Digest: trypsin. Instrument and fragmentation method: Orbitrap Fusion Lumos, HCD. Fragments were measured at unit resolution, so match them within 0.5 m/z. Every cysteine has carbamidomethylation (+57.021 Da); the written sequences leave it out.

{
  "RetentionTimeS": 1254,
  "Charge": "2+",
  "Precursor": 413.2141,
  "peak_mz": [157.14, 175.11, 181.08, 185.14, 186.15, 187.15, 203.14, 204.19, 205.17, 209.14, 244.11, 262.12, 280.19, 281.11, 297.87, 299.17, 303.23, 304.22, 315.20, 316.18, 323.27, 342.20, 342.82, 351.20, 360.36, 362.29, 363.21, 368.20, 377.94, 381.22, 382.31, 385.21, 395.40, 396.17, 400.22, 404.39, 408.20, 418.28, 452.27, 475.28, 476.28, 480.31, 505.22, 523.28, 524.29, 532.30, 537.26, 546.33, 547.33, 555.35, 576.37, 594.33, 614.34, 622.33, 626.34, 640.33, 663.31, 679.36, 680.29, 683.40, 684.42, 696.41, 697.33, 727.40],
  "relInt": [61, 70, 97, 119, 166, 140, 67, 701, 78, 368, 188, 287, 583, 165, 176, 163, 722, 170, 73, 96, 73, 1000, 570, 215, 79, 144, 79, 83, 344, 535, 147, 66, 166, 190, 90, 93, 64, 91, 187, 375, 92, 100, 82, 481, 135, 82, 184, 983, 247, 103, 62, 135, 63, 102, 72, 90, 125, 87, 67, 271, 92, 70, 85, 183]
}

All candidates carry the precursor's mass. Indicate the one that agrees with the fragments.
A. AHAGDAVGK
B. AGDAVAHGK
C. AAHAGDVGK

C, AAHAGDVGK. For the b and y ions, the match counts are 12 for A, 7 for B and 16 for C.

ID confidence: almost certain
Identified fragments: y2-H2O+ (186.15) | y2+ (204.19) | b3-H2O+ (262.12) | b3+ (280.19) | y3+ (303.23) | a4+ (323.27) | y7++ (342.20) | b4+ (351.20) | y8++ (377.94) | y4-H2O+ (400.22) | precursor-H2O++ (404.39) | b5+ (408.20) | y4+ (418.28) | y5+ (475.28) | y5+ iso1 (476.28) | b6-H2O+ (505.22) | b6+ (523.28) | b6+ iso1 (524.29) | y6+ (546.33) | y6+ iso1 (547.33) | b7+ (622.33) | b8+ (679.36) | y7+ (683.40) | y7+ iso1 (684.42)